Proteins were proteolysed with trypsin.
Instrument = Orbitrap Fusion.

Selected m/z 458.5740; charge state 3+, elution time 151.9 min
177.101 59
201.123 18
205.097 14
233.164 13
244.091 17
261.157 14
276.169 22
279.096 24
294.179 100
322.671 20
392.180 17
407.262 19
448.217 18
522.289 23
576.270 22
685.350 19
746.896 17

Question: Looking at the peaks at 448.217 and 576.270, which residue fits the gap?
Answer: The gap equals 128.053 and corresponds to glutamine (Q), which has a residue mass of 128.059.

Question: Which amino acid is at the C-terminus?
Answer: Residue: lysine (K).

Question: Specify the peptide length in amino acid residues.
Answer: 11 amino acid residues.

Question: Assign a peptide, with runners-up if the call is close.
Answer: GFKDQIYDIFK
Posterior probability: 0.99

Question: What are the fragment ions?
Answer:
- y2, 294.179
- y3, 407.262
- y4, 522.289
- y5, 685.350
- b2, 205.097
- b4, 448.217
- b5, 576.270
- y2-H2O, 276.169
- a2, 177.101
- int. IF-CO, 233.164
- int. DQ, 244.091
- int. IF, 261.157
- int. YD, 279.096
- int. IYD, 392.180

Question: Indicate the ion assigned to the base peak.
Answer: m/z 294.179 is assigned as y2, that is, the last 2 residues (FK), charge 1+.

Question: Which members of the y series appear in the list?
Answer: y2, y3, y4 and y5.

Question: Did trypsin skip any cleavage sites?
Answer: 1 found, after K3.

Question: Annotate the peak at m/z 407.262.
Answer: At m/z 407.262: y3, corresponding to the last 3 residues (IFK), charge 1+.